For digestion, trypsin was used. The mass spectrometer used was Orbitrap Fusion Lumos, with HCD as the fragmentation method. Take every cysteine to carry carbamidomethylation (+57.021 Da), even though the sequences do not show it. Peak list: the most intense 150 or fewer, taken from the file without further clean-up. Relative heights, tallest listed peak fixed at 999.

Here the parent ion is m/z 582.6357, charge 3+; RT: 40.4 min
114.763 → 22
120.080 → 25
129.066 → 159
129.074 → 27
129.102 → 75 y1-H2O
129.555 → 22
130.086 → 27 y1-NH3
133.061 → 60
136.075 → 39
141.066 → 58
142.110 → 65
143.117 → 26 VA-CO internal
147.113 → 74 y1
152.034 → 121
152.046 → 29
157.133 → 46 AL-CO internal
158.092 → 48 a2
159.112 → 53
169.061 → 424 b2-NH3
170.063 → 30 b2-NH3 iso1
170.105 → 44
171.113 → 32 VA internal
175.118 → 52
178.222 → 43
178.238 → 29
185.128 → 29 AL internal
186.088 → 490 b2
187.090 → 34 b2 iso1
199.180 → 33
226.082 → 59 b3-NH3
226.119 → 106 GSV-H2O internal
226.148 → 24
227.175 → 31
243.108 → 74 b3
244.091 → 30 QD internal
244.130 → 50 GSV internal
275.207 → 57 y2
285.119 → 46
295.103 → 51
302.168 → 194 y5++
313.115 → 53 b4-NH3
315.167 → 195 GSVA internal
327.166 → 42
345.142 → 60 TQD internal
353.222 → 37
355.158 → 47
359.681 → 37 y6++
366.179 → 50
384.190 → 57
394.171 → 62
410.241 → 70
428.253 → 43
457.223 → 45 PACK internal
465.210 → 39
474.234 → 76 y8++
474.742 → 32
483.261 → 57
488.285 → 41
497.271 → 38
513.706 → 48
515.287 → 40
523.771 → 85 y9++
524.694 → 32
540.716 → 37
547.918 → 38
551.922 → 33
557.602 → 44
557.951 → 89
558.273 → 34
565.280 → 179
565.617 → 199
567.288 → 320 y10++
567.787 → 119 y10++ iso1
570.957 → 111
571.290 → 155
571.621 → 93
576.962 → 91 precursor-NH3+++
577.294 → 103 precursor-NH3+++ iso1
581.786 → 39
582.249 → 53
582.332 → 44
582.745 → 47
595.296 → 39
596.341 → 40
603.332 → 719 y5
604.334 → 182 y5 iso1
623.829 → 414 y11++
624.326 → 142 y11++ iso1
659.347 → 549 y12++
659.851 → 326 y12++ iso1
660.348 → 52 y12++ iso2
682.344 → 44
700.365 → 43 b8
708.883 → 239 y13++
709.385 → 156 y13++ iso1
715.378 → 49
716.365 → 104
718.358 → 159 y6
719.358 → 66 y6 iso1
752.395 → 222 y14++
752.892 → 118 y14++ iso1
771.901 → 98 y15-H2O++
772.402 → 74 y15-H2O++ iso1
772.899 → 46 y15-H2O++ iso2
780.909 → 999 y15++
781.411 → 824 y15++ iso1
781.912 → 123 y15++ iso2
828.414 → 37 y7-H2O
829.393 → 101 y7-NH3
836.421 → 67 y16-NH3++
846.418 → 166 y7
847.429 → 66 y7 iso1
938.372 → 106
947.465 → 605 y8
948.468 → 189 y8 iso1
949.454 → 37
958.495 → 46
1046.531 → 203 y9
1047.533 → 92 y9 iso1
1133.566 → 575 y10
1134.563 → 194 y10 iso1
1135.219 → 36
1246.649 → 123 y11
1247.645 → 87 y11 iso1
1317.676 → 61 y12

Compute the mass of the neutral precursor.
The expression (m/z − 1.00728) × 3 evaluates to 1744.885 Da.

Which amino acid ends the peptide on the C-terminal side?
It is lysine (K).

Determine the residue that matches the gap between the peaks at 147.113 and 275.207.
The distance between the peaks is 128.094, which fits the residue mass of lysine (K), 128.095.

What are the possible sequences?
* GQGSVALSVTQDPACKK | very strong, 99%

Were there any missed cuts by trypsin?
missed=1; after K16.

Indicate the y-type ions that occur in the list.
y1, y2, y5, y6, y7, y8, y9, y10, y11, y12, y13, y14 and y15.

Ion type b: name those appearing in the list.
b2, b3 and b8.